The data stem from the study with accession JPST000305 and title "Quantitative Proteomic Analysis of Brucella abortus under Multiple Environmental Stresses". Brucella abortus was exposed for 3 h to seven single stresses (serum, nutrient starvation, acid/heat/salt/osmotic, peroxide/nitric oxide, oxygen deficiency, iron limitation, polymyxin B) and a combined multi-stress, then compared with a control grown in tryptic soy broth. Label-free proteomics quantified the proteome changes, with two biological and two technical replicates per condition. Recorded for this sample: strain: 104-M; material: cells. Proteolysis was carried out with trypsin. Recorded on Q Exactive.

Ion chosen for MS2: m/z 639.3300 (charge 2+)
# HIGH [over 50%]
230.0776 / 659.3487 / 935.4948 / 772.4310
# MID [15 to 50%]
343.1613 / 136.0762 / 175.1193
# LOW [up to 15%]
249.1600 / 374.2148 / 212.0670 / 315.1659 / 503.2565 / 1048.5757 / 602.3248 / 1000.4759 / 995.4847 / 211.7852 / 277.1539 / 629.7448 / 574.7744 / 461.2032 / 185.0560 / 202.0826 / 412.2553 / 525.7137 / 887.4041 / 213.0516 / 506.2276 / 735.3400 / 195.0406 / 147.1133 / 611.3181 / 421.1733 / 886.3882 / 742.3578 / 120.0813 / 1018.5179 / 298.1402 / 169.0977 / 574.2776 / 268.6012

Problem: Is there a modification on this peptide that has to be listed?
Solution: No, nothing to report.

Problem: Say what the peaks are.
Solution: y1+ at 175.1193 | y4+ at 374.2148 | y5+ at 503.2565 | y6+ at 602.3248 | y7+ at 659.3487 | y8+ at 772.4310 | y9+ at 935.4948 | y10+ at 1048.5757 | b2+ at 230.0776 | b3+ at 343.1613 | b4+ at 506.2276 | b2-H2O+ at 212.0670 | b2-NH3+ at 213.0516 | a2+ at 202.0826 | a3+ at 315.1659 | IY-CO internal at 249.1600 | IY internal at 277.1539 | imm Y at 136.0762

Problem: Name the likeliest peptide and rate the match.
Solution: DNIYLGVEAGAR
Confidence: high
Other contenders: nothing close